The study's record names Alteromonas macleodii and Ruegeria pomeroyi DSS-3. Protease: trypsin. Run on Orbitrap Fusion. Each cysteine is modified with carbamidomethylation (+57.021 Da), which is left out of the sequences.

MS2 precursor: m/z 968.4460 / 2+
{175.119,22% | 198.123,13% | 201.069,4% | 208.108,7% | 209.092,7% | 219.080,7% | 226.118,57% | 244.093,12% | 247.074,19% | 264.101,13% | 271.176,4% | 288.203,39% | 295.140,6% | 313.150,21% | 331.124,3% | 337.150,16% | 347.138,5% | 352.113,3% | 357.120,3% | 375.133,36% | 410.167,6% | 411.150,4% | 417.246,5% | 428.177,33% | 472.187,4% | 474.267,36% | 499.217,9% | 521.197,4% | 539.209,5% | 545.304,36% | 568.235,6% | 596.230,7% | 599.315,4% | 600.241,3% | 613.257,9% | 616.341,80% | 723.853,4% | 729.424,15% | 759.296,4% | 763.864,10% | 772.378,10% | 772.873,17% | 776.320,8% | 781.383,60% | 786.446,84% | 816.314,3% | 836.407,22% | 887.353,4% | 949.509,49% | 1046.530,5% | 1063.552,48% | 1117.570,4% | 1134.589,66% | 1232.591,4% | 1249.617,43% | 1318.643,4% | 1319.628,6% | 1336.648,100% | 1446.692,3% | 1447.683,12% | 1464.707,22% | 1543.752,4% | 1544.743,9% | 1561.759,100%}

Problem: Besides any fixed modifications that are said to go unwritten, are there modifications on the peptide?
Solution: Modifications to report: none.

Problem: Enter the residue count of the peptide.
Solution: A total of 18 residues.

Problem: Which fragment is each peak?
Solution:
ion	m/z
y(1)	175.119
y(2)	288.203
y(3)	417.246
y(4)	474.267
y(5)	545.304
y(6)	616.341
y(7)	729.424
y(8)	786.446
y(9)	949.509
y(10)	1063.552
y(11)	1134.589
y(12)	1249.617
y(13)	1336.648
y(14)	1464.707
y(15)	1561.759
y(15)++	781.383
b(2)	247.074
b(3)	375.133
b(4)	472.187
b(5)	600.241
y(2)-NH3	271.176
y(6)-NH3	599.315
y(10)-NH3	1046.530
y(11)-NH3	1117.570
y(12)-NH3	1232.591
y(13)-H2O	1318.643
y(13)-NH3	1319.628
y(14)-H2O	1446.692
y(14)-NH3	1447.683
y(14)-H2O++	723.853
y(15)-H2O	1543.752
y(15)-NH3	1544.743
y(15)-H2O++	772.378
y(15)-NH3++	772.873
y(16)-H2O++	836.407
b(3)-H2O	357.120
a(2)	219.080
a(3)	347.138
QP-CO internal	198.123
QP internal	226.118
DQ internal	244.093
PQS-H2O internal	295.140
PQS internal	313.150
QSD internal	331.124
PQSD internal	428.177
PQSDA internal	499.217
PQSDAN internal	613.257

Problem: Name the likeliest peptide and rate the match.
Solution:
#1 MDQPQSDANYGIAAGELR - 99%

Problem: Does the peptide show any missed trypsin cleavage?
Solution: No.